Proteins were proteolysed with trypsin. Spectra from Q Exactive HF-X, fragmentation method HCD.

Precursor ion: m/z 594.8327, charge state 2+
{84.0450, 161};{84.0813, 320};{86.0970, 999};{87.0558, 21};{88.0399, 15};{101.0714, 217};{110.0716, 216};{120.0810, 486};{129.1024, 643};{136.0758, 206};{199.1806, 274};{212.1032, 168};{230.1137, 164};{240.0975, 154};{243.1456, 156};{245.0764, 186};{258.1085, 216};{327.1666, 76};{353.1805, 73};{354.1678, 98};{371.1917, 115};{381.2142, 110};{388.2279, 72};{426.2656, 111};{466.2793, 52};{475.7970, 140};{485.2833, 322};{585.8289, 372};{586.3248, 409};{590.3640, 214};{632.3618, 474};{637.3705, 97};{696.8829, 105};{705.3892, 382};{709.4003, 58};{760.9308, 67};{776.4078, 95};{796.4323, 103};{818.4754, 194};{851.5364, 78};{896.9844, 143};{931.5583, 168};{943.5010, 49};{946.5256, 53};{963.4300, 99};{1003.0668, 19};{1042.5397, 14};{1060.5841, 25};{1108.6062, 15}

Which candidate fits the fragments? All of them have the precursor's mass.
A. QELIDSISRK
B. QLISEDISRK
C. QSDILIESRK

Final answer: A, QELIDSISRK. The b and y ions that match come to 9 for A, 2 for B and 3 for C.

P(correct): 99%
Annotated peaks: E-H2O immonium (84.0450), K-NH3 immonium (84.0813), L/I immonium (86.0970), D immonium (88.0399), a1 (101.0714), y1-H2O (129.1024), a2 (230.1137), b2-H2O (240.0975), b2 (258.1085), b3-H2O (353.1805), b3-NH3 (354.1678), b3 (371.1917), y8^2 (466.2793), precursor-H2O^2 (585.8289), precursor-NH3^2 (586.3248), y5 (590.3640), y6 (705.3892), y7 (818.4754), y8 (931.5583), b9 (1042.5397), y9 (1060.5841)